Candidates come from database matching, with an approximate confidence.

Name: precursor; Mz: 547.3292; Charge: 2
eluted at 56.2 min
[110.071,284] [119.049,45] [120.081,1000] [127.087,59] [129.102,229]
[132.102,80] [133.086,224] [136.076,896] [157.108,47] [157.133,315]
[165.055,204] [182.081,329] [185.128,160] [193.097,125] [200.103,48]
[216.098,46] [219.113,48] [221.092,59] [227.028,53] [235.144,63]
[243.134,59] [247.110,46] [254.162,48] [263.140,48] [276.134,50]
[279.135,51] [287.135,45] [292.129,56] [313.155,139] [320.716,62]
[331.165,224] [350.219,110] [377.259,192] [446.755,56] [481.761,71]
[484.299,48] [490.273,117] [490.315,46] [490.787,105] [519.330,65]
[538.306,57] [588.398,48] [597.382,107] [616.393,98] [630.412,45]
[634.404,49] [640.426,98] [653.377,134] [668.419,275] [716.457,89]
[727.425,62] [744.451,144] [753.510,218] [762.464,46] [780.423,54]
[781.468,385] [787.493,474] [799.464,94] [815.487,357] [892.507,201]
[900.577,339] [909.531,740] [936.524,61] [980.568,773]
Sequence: IAQKRALFF
Match probability: 99%
Matched intensity: 42%
Cleavages seen: 7 of 8
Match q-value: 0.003
Protein: Transformation/transcription domain-associated protein (TRRAP, Q9Y4A5)
Location: 1746-1754
Measured neutral mass: 1092.644 Da
Residues the ladder does not order: none
Marked peaks: 120.081 is imm F | 157.133 is a2+ | 185.128 is b2+ | 200.103 is AQ internal | 313.155 is y2+ | 446.755 is y7-NH3++ | 484.299 is AQKR internal | 490.787 is y8++ | 597.382 is b5+ | 640.426 is a6+ | 653.377 is y5+ | 668.419 is b6+ | 781.468 is y6+ | 892.507 is y7-NH3+ | 909.531 is y7+ | 980.568 is y8+

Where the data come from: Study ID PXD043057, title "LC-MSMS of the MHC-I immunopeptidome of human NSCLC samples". Taxonomy: Homo sapiens. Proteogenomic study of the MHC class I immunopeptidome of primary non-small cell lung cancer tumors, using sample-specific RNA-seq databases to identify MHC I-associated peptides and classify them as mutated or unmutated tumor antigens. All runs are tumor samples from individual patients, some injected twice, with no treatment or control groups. Conditions of this sample: material: lung tumor tissue; clinical group: non-small cell lung carcinoma; extract: MHC class I immunoprecipitation (W6/32), eluted peptides. No enzymatic digestion preceded the measurement of these peptides. Data were collected on orbitrap.